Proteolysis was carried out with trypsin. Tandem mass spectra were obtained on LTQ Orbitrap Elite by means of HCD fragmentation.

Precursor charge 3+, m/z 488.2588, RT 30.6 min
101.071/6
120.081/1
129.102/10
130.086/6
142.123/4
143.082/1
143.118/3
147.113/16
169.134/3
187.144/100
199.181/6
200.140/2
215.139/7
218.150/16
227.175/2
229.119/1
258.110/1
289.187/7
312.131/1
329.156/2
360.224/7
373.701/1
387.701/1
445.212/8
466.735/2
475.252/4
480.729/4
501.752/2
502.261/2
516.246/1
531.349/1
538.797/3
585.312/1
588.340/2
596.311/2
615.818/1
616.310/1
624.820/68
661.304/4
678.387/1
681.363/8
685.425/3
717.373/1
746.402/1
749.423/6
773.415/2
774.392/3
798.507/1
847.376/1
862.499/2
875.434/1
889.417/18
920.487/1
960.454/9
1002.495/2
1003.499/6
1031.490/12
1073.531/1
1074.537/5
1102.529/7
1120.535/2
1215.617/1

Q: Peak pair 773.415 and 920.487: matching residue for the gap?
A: The distance between the peaks is 147.072, which fits the residue mass of phenylalanine (F), 147.068.

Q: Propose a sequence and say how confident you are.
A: TIGDRFGGALDAAAK
Confidence: 99%

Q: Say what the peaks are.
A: {"120.081": "immonium F", "129.102": "y1-H2O", "130.086": "y1-NH3", "143.082": "internal AA", "147.113": "y1", "187.144": "a2", "200.140": "y2-H2O", "215.139": "b2", "218.150": "y2", "229.119": "internal LD", "258.110": "internal DAA", "289.187": "y3", "329.156": "internal GDR", "360.224": "y4", "475.252": "y5", "538.797": "y11++", "588.340": "y6", "596.311": "y12++", "615.818": "y13-H2O++", "616.310": "y13-NH3++", "624.820": "y13++", "681.363": "y14++", "773.415": "y9", "875.434": "b9", "920.487": "y10"}

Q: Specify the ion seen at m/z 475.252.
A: The ion y5 accounts for m/z 475.252: the last 5 residues (DAAAK), charge 1+.

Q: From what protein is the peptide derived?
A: ATP-citrate synthase (ACLY, P53396), residues 930 to 944.

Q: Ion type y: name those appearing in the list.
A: y1, y2, y3, y4, y5, y6, y9, y10, y11, y12, y13 and y14.

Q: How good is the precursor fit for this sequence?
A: We calculate m/z 488.2598, so the error is -2.1 ppm.